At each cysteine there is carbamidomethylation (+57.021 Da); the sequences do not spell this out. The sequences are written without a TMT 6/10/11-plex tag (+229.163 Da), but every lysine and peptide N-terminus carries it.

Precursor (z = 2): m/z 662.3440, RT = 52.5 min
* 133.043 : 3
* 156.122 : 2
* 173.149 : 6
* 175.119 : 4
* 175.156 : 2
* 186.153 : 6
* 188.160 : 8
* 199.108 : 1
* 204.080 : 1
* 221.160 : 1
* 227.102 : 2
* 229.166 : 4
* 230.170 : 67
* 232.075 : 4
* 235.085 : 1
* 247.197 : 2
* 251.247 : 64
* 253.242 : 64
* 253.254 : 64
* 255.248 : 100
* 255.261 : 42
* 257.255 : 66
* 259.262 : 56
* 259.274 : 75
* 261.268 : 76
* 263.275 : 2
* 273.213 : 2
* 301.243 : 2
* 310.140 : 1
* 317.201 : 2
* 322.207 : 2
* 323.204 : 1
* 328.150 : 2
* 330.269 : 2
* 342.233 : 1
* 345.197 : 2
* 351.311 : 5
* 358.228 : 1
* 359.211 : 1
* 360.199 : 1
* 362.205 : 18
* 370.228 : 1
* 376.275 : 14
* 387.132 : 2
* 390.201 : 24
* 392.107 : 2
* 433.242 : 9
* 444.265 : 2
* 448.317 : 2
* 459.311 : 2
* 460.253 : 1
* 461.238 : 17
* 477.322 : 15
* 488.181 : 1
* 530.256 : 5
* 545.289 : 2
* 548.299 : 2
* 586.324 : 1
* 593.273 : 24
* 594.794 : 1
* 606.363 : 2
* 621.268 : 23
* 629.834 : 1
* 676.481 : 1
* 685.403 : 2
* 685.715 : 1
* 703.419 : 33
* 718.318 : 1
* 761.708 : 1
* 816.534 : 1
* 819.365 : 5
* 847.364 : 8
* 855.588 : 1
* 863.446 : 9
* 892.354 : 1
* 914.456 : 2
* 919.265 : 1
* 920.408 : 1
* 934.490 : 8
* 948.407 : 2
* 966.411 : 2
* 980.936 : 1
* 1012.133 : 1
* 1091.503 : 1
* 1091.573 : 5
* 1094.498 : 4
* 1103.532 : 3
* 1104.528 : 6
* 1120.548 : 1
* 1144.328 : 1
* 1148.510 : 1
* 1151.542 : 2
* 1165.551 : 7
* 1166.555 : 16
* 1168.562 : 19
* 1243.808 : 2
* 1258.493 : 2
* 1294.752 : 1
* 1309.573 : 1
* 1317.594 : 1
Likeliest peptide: CACPETK (almost certain, 99%)
Molecular formula: C49[13C]8H96N12[15N]2O17S2 | Calculated monoisotopic mass: 1322.6728 Da | Precursor mass error: +0.5 ppm | Cleavages seen: 6 of 6 | Protein match: Cytochrome c oxidase copper chaperone (MGAL_10B085303, A0A8B6DD10) | Residues: 17-23 | Species: Mytilus galloprovincialis | Cleavage: one end was not made by the enzyme | Stretches of unproven order: none
Matched peaks:
230.17: intact tag
703.42: y(4)+
390.20: b(1)+
593.27: a(3)+
621.27: b(3)+
362.21: a(1)+
461.24: b(2)+
477.32: y(2)+
376.28: y(1)+
433.24: a(2)+
863.45: y(5)+
847.36: b(5)+
934.49: y(6)+
819.37: a(5)+
133.04: imm(C(cam))
606.36: y(3)+
685.40: y(4)-H2O+
948.41: b(6)+
459.31: y(2)-H2O+
718.32: b(4)+

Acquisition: The specimen is from Mytilus galloprovincialis. Proteins were digested with trypsin. For these measurements the instrument was LTQ Orbitrap Elite.